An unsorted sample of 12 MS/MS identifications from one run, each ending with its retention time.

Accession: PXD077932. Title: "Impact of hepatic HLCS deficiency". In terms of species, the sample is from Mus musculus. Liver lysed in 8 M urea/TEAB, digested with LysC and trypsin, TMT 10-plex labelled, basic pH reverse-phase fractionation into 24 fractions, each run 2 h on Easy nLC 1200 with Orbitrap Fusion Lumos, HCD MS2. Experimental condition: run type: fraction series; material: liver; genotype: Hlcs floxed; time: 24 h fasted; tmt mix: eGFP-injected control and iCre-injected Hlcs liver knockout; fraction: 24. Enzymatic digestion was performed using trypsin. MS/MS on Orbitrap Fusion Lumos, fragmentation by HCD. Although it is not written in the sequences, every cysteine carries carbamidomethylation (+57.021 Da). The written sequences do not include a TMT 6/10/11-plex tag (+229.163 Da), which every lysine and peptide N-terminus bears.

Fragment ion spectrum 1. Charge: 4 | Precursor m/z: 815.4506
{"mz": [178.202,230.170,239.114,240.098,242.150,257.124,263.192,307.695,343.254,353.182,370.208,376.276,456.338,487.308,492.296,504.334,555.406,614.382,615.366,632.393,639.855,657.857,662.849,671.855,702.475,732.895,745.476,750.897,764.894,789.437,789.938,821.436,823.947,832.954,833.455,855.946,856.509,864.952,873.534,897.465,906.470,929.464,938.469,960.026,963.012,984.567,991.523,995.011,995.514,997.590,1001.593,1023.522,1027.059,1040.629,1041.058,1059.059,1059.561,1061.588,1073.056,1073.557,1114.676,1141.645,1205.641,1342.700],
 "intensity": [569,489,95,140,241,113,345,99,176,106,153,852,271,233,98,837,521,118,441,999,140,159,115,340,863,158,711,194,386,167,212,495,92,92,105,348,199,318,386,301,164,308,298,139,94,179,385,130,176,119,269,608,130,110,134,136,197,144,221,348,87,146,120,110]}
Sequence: LLVFPM[Oxidation]DGSHWLSM[Oxidation]LGVIQQLQQK
Confidence in the match: very strong
Ions assigned: cleaved tag (230.170), int(IQ) (242.150), int(QQ) (257.124), b1 (343.254), int(IQQ) (370.208), y1 (376.276), b2 (456.338), y2-17 (487.308), y2 (504.334), b3 (555.406), y3-18 (614.382), y3-17 (615.366), y3 (632.393), b10-18^2 (662.849), b10^2 (671.855), b4 (702.475), y4 (745.476), b11^2 (764.894), b12^2 (821.436), b13-18^2 (855.946), y5-17 (856.509), b13^2 (864.952), y5 (873.534), b14-18^2 (929.464), b14^2 (938.469), y6-17 (984.567), b15^2 (995.011), b15^2 M+1 (995.514), b7-64 (997.590), y6 (1001.593), b16^2 (1023.522), b7 (1061.588), b17^2 (1073.056), b17^2 M+1 (1073.557), y7 (1114.676), b9-64 (1141.645), b9 (1205.641), b10 (1342.700)
Recorded at 79.5 min

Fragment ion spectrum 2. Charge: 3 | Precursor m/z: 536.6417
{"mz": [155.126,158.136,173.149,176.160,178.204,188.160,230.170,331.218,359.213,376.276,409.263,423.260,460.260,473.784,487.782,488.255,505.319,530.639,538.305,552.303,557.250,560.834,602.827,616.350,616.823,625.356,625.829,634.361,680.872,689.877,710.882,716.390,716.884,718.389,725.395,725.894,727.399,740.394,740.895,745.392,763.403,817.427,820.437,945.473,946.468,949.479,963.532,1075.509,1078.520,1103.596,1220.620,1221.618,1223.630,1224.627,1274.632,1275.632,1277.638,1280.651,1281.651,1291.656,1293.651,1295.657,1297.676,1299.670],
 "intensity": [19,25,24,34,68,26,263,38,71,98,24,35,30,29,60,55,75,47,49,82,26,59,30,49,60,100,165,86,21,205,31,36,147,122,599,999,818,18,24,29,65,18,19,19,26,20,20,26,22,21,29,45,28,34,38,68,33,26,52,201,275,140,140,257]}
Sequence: EEKEEEK
Confidence in the match: very strong
Ions assigned: cleaved tag (230.170), a1 (331.218), b1 (359.213), y1 (376.276), b3^2 (423.260), a2 (460.260), b4^2 (487.782), b2 (488.255), y2 (505.319), prec-18^3 (530.639), b5^2 (552.303), y5^2 (560.834), y3-18 (616.350), b6^2 (616.823), y6^2 (625.356), y3 (634.361), y4-18 (745.392), y4 (763.403), b5 (1103.596)
Recorded at 24.8 min

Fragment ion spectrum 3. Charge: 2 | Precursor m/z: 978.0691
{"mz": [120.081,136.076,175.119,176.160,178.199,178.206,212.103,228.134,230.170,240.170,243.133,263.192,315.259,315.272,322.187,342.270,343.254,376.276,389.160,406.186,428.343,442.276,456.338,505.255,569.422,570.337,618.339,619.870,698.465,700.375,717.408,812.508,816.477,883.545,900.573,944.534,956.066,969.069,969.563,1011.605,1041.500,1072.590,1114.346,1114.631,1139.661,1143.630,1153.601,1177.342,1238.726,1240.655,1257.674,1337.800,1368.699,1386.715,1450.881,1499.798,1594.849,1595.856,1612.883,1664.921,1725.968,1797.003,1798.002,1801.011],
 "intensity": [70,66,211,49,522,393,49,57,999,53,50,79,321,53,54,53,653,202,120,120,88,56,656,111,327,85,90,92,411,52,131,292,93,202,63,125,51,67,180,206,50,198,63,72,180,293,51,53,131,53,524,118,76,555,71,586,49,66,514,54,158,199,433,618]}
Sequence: LLLENAQQVVLVCAR
Confidence in the match: very strong
Ions assigned: y1 (175.119), int(QV) (228.134), cleaved tag (230.170), int(LE) (243.133), a1 (315.259), b1 (343.254), y3-17 (389.160), y3 (406.186), a2 (428.343), b2 (456.338), y4 (505.255), b3 (569.422), y5 (618.339), b4 (698.465), y6-17 (700.375), y6 (717.408), b5 (812.508), y7 (816.477), b6 (883.545), y8 (944.534), prec-18^2 (969.069), prec-17^2 (969.563), b7 (1011.605), y9 (1072.590), b8 (1139.661), y10 (1143.630), b9 (1238.726), y11-17 (1240.655), y11 (1257.674), b10 (1337.800), y12-18 (1368.699), y12 (1386.715), b11 (1450.881), y13 (1499.798), y14-17 (1595.856), y14 (1612.883)
Recorded at 68.8 min

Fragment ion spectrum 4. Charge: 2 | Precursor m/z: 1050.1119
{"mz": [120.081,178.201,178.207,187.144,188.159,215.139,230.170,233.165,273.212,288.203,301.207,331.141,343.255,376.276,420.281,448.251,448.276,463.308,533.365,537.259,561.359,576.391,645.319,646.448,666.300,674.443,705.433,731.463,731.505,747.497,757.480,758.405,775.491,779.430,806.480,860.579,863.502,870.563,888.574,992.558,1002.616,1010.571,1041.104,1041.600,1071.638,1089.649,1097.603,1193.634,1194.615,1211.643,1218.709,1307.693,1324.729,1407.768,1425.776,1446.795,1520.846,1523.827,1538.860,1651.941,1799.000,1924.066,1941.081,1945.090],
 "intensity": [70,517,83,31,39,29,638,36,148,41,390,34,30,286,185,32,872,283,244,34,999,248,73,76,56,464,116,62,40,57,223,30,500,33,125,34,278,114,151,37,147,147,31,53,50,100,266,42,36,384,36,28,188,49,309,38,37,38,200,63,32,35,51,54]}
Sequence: AFIITINSFGTELSK
Confidence in the match: very strong
Ions assigned: imm(F) (120.081), int(IT-28) (187.144), int(IT) (215.139), cleaved tag (230.170), a1 (273.212), b1 (301.207), y1 (376.276), a2 (420.281), b2 (448.276), y2 (463.308), a3 (533.365), b3 (561.359), y3 (576.391), a4 (646.448), b4 (674.443), y4 (705.433), a5 (747.497), b5-18 (757.480), b5 (775.491), y5 (806.480), a6 (860.579), y6 (863.502), b6-18 (870.563), b6 (888.574), y7-18 (992.558), b7 (1002.616), y7 (1010.571), prec-18^2 (1041.104), prec-17^2 (1041.600), b8-18 (1071.638), b8 (1089.649), y8 (1097.603), y9-18 (1193.634), y9-17 (1194.615), y9 (1211.643), b9-18 (1218.709), y10-17 (1307.693), y10 (1324.729), y11-18 (1407.768), y11 (1425.776), y12-18 (1520.846), b12 (1523.827), y12 (1538.860), y13 (1651.941), y14 (1799.000)
Recorded at 75.7 min

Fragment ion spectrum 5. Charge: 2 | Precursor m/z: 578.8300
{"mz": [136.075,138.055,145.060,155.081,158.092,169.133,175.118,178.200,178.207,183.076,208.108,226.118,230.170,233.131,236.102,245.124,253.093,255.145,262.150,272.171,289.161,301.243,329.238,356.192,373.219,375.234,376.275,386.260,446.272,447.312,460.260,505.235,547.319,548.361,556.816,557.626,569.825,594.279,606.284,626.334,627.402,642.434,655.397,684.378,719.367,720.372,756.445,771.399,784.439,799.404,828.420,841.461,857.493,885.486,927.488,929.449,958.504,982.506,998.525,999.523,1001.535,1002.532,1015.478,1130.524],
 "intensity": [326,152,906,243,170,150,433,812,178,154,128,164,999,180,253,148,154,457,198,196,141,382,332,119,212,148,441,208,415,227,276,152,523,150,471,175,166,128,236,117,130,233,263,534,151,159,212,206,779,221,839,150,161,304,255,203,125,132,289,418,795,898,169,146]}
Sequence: VGPTAETPR
Confidence in the match: very strong
Ions assigned: y1-17 (158.092), y1 (175.118), cleaved tag (230.170), y2-17 (255.145), y2 (272.171), a1 (301.243), b1 (329.238), y3-17 (356.192), y3 (373.219), b2 (386.260), prec-18^2 (569.825), a5 (627.402), b5 (655.397), a6 (756.445), y7 (771.399), b6 (784.439), y8 (828.420), a7 (857.493), b7 (885.486)
Recorded at 27.7 min

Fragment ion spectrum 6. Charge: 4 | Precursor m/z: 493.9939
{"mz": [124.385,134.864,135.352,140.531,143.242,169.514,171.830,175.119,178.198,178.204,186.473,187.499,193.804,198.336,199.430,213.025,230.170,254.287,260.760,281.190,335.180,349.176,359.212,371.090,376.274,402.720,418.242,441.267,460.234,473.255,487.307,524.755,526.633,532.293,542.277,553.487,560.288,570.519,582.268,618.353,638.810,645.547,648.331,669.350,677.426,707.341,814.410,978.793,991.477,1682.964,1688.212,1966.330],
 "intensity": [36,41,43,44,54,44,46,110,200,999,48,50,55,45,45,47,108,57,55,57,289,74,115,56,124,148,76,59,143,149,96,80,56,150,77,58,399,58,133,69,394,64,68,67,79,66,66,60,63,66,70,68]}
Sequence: ENSHLDEDRTEAATR
Confidence in the match: very strong
Ions assigned: y1 (175.119), cleaved tag (230.170), b4^2 (349.176), b1 (359.212), y7^2 (402.720), y4 (418.242), y8^2 (460.234), b2 (473.255), y9^2 (524.755), a3 (532.293), b3-18 (542.277), b3 (560.288), y10^2 (582.268), y11^2 (638.810), y6 (648.331), y12^2 (707.341)
Recorded at 20.7 min

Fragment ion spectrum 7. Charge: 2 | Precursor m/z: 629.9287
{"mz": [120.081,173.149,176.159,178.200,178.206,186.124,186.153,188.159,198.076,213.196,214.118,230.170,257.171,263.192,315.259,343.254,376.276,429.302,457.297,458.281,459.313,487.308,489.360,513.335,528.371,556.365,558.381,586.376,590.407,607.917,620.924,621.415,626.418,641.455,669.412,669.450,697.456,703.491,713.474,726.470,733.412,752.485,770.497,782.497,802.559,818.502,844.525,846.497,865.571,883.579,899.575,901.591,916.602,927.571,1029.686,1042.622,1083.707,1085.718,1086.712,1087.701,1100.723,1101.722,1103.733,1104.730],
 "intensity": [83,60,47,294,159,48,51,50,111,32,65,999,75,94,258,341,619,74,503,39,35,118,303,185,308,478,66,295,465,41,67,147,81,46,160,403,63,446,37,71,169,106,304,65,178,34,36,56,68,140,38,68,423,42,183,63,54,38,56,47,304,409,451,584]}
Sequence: LNVLTLK
Confidence in the match: very strong
Ions assigned: int(NV-28) (186.124), int(NV) (214.118), cleaved tag (230.170), a1 (315.259), b1 (343.254), y1 (376.276), a2 (429.302), b2 (457.297), y2 (489.360), a3 (528.371), b3 (556.365), y3 (590.407), prec-18^2 (620.924), prec-17^2 (621.415), a4 (641.455), b4 (669.450), y4 (703.491), b5-18 (752.485), b5 (770.497), y5 (802.559), b6-18 (865.571), b6 (883.579), y6-17 (899.575), y6 (916.602)
Recorded at 64.2 min

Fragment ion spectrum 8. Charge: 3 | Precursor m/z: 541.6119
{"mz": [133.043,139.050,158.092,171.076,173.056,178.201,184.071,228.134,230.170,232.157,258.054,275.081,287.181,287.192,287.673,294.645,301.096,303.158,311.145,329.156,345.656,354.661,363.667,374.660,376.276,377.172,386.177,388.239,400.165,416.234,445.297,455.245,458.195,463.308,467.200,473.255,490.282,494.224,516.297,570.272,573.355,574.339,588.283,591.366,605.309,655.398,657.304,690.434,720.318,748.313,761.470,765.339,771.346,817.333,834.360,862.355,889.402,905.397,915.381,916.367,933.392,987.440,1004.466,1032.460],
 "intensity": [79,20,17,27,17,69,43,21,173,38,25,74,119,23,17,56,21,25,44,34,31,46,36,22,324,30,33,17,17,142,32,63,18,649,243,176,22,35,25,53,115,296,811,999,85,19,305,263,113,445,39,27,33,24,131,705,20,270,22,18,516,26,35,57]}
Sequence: GEGDCNAVQSK
Confidence in the match: very strong
Ions assigned: imm(C(cam)) (133.043), int(GD) (173.056), int(VQ) (228.134), cleaved tag (230.170), y2^2 (232.157), int(CN) (275.081), y3-18^2 (287.181), b1 (287.192), y3-17^2 (287.673), y1 (376.276), a2 (388.239), b2 (416.234), y2-18 (445.297), b3-18 (455.245), y2 (463.308), b3 (473.255), b4-18 (570.272), y3-18 (573.355), y3-17 (574.339), b4 (588.283), y3 (591.366), y4 (690.434), a5 (720.318), b5 (748.313), y5 (761.470), a6 (834.360), b6 (862.355), a7 (905.397), b7-18 (915.381), b7-17 (916.367), b7 (933.392), a8 (1004.466), b8 (1032.460)
Recorded at 27.2 min

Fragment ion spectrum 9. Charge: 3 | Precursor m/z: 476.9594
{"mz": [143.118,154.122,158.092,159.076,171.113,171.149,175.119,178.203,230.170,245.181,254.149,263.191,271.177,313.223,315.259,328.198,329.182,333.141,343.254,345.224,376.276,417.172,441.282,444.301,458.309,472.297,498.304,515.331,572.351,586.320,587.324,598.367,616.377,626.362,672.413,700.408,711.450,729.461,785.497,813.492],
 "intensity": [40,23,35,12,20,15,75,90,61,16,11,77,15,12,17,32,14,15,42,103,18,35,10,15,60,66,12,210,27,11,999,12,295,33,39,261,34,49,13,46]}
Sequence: LEDILTGLGLR
Confidence in the match: very strong
Ions assigned: int(GL-28) (143.118), y1-17 (158.092), int(TG) (159.076), int(GL) (171.113), y1 (175.119), cleaved tag (230.170), y2-17 (271.177), a1 (315.259), y3-17 (328.198), int(TGLG) (329.182), b1 (343.254), y3 (345.224), y4-17 (441.282), a2 (444.301), y4 (458.309), b2 (472.297), y5-17 (498.304), y5 (515.331), b3 (587.324), y6-18 (598.367), y6 (616.377), a4 (672.413), b4 (700.408), y7-18 (711.450), y7 (729.461), a5 (785.497), b5 (813.492)
Recorded at 79.3 min

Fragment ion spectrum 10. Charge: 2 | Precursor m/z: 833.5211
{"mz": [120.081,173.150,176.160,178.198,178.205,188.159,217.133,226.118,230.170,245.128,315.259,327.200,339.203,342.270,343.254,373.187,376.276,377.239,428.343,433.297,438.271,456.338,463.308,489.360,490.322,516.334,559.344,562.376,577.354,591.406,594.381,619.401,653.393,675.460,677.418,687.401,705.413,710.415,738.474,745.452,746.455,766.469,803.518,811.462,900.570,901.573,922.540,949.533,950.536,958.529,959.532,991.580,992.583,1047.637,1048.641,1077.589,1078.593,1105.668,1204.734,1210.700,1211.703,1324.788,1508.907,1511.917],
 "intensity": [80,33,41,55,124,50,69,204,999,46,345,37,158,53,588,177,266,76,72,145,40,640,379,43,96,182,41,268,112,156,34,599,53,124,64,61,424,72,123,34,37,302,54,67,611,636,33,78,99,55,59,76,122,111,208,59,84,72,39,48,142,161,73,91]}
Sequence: ILYFPQIVSK
Confidence in the match: very strong
Ions assigned: imm(F) (120.081), int(FP-28) (217.133), int(PQ) (226.118), cleaved tag (230.170), int(FP) (245.128), a1 (315.259), int(PQI) (339.203), b1 (343.254), int(FPQ) (373.187), y1 (376.276), a2 (428.343), int(PQIV) (438.271), b2 (456.338), y2 (463.308), y3 (562.376), a3 (591.406), b3 (619.401), y9-18^2 (653.393), y4 (675.460), a4 (738.474), b4 (766.469), y5 (803.518), y6 (900.570), y6 M+1 (901.573), b6 (991.580), y7 (1047.637), y8 (1210.700)
Likely interfering peptide: FLSQPFQVAEVFTGHM[Oxidation]GK (3+), giving y2 (433.297), b2 (490.322), b3 (577.354), b4 (705.413), b6 (949.533), b7 (1077.589)
Recorded at 72.1 min

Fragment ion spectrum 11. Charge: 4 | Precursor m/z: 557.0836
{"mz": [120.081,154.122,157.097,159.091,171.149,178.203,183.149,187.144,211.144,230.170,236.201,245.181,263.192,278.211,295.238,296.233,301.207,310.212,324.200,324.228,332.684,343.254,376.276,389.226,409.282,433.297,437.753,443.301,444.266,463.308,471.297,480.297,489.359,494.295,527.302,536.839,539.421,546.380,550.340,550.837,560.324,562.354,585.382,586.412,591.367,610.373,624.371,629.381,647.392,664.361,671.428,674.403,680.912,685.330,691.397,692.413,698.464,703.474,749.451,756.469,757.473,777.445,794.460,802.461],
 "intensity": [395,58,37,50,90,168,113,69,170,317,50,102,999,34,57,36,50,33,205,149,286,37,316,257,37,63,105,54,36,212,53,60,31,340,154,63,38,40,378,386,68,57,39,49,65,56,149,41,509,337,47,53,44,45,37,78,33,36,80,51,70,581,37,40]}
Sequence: APEHIPLLFIAFPSSK
Confidence in the match: very strong
Ions assigned: imm(F) (120.081), int(IP-28) (183.149), int(IP) (211.144), cleaved tag (230.170), b1 (301.207), y4^2 (324.200), int(IPL) (324.228), b4^2 (332.684), y1 (376.276), b5^2 (389.226), b6^2 (437.753), y2 (463.308), int(PLLF) (471.297), b7^2 (494.295), b3 (527.302), y3 (550.340), b8^2 (550.837), b9^2 (624.371), y4-18 (629.381), y4 (647.392), b4 (664.361), b10^2 (680.912), a5 (749.451), b5 (777.445), y5 (794.460)
Recorded at 74.1 min

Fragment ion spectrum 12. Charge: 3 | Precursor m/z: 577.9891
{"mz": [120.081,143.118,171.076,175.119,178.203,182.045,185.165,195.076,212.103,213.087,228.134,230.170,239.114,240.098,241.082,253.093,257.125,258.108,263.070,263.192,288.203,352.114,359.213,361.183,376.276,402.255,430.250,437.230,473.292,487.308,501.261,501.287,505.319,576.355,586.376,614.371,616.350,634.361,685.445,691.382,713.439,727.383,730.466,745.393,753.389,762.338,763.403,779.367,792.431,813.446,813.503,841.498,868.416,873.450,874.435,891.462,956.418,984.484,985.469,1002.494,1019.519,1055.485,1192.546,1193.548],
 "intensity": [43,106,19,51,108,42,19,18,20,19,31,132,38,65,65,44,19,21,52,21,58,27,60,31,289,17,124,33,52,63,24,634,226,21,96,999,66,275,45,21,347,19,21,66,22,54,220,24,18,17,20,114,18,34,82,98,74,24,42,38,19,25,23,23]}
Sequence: EAALVQQEEEK
Confidence in the match: very strong
Ions assigned: int(VQ) (228.134), cleaved tag (230.170), int(QE-18) (240.098), int(QQ) (257.125), int(QE) (258.108), b1 (359.213), y1 (376.276), a2 (402.255), b2 (430.250), y5-18^2 (437.230), a3 (473.292), y2-18 (487.308), y6-18^2 (501.261), b3 (501.287), y2 (505.319), a4 (586.376), b4 (614.371), y3-18 (616.350), y3 (634.361), a5 (685.445), b5 (713.439), y4-18 (745.393), y4 (763.403), a6 (813.503), b6 (841.498), y5-18 (873.450), y5-17 (874.435), y5 (891.462), y6-17 (1002.494), y6 (1019.519)
Recorded at 45.4 min